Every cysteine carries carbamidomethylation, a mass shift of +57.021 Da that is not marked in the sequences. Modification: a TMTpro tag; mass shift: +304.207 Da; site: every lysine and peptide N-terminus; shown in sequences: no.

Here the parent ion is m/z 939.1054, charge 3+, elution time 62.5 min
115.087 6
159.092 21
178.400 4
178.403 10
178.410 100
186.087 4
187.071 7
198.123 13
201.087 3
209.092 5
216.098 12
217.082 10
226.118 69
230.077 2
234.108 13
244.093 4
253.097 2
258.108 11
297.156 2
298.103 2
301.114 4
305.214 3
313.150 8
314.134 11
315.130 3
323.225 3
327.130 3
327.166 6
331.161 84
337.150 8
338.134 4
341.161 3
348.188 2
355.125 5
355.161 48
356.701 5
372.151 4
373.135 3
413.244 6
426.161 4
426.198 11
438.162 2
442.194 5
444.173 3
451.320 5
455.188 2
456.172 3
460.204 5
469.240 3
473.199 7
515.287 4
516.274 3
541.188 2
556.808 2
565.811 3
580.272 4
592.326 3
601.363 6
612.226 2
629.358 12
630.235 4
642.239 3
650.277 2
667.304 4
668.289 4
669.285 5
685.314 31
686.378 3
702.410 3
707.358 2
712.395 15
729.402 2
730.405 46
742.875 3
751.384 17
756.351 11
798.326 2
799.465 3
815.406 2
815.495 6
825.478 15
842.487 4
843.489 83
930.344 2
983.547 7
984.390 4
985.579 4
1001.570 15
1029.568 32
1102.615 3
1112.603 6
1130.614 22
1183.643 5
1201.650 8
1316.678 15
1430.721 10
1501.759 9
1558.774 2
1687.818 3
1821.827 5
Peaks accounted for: y2 at 234.11, y3 at 331.16, y4 at 460.20, y6 at 685.31, y7 at 756.35, b2 at 516.27, b3 at 629.36, b4 at 730.41, b5 at 843.49, b6 at 1029.57, b7 at 1130.61, b8 at 1201.65, b9 at 1316.68, b10 at 1430.72, b11 at 1501.76, b12 at 1558.77, b13 at 1687.82, y2-H2O at 216.10, y2-NH3 at 217.08, y3-H2O at 313.15, y3-NH3 at 314.13, y4-H2O at 442.19, y6-H2O at 667.30, y6-NH3 at 668.29, b4-H2O at 712.40, b5-H2O at 825.48, b7-H2O at 1112.60, b8-H2O at 1183.64, a3 at 601.36, a4 at 702.41, a5 at 815.50, a6 at 1001.57, a7 at 1102.62, int NA at 186.09, int AD at 187.07, int PQ-CO at 198.12, int EA at 201.09, int PQ at 226.12, int DN at 230.08, int EGG at 244.09, int QE at 258.11, int APQ at 297.16, int ADN at 301.11, int GGEA at 315.13, int PQE-H2O at 337.15, int PQE at 355.16, int ADNA at 372.15, int GEEG at 373.14, int EAPQ at 426.20, int PQEPQ at 580.27, Imm-W at 159.09, intact tag at 305.21
Hits:
  D(-18.01)NLTLWTADNAGEEGGEAPQEPQS - 85%
Elemental formula: C113[13C]7H180N30[15N]2O46 | Mass error: +1.4 ppm | Backbone bonds with an ion: 17 of 23 | Protein match: 14-3-3 protein sigma (SFN, P31947) | Protein positions: 225-248 | Protein's organism: Homo sapiens

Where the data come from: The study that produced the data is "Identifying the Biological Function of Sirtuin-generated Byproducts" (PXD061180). Material from Homo sapiens was analysed. Conditions of this sample: strain: HCT116; material: cell lysate; extract: soluble fraction after 48-58 °C heat gradient; multiplexed treatments: water control, O-acetyl-ADP-ribose, ADP-ribose, nicotinamide, NAD, AMP (1 mM each). The proteins had been digested by trypsin. These are HCD spectra acquired on Orbitrap Fusion Lumos.